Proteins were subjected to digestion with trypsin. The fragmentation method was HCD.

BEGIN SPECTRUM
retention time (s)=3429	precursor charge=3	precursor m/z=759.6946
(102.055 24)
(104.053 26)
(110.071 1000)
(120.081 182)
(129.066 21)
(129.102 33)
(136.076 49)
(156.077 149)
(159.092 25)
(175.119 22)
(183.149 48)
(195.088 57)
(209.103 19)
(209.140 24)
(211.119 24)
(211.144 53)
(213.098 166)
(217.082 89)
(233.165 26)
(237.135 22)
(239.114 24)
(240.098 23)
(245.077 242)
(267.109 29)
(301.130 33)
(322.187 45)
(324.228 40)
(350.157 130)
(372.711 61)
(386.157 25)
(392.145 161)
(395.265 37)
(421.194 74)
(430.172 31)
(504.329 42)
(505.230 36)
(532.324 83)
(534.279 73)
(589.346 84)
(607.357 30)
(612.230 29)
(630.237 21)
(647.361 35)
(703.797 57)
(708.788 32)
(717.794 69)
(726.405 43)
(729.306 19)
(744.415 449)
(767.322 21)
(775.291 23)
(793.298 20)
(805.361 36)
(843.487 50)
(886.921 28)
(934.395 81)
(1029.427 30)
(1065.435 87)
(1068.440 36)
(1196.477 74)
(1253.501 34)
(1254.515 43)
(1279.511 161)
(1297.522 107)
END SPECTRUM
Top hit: DEFIYHEMMTHVPLLAHGH (high, 99%)
Chemical formula: C103H149N27O28S2
Theoretical neutral mass: 2276.0507 Da
Error: +5.0 ppm
Matched intensity: 87%
Cleavages seen: 15 of 18
Specificity: one end was not made by the enzyme
Order not shown by the fragments: D1-E2, Y5-E7
Labelled peaks: 110.071: H immonium, 744.415: y7, 245.077: b2, 120.081: F immonium, 213.098: y2, 1279.511: b10-18, 392.145: b3, 156.077: y1, 350.157: y3, 1297.522: b10, 217.082: a2, 1065.435: b8, 589.346: int PLLAHG, 532.324: int PLLAH, 934.395: b7, 421.194: y4, 1196.477: b9, 534.279: y5, 717.794: b11(2+), 372.711: y7(2+), 195.088: y2-18, 211.144: int PL, 843.487: y8, 136.076: Y immonium, 183.149: int PL-28, 322.187: int LAH, 324.228: int PLL, 395.265: int PLLA, 505.230: b4, 647.361: y6, 301.130: int YH, 708.788: b11-18(2+), 430.172: int YHE, 267.109: int HE, 886.921: y15(2+), 104.053: M immonium, 102.055: E immonium, 211.119: int TH-28, 239.114: int TH, 209.140: int HV-28, 237.135: int HV, 767.322: b12(2+), 209.103: int AH